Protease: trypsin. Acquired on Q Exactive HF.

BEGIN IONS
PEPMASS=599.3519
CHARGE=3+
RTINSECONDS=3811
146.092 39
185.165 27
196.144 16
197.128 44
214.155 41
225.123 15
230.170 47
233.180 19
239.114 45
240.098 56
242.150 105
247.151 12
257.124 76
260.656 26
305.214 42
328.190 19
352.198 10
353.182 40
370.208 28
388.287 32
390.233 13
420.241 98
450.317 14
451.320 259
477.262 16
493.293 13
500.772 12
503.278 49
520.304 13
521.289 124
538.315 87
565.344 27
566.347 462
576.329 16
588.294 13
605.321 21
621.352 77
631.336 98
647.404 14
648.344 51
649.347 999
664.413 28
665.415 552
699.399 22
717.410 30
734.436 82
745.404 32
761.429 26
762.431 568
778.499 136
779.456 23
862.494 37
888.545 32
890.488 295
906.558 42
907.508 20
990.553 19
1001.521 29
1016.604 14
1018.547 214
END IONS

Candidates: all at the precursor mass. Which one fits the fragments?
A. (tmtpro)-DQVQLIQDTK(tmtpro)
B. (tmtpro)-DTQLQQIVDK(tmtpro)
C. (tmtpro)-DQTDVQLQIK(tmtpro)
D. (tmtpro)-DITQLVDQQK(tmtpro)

It is B, (tmtpro)-DTQLQQIVDK(tmtpro). Matched b and y ions by option: 2 for A, 11 for B, 3 for C and 3 for D.

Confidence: confident, 99%
Peak assignments: 214.155 int QL-CO; 242.150 int QL; 257.124 int QQ; 305.214 cleaved tag; 370.208 int QLQ; 420.241 b_1; 451.320 y_1; 493.293 a_2; 503.278 b_2-H2O; 521.289 b_2; 565.344 y_7-H2O 2+; 566.347 y_2; 621.352 a_3; 631.336 b_3-H2O; 647.404 y_3-H2O; 649.347 b_3; 665.415 y_3; 734.436 a_4; 745.404 b_4-NH3; 762.431 b_4; 778.499 y_4; 862.494 a_5; 888.545 y_5-H2O; 890.488 b_5; 906.558 y_5; 990.553 a_6; 1001.521 b_6-NH3; 1016.604 y_6-H2O; 1018.547 b_6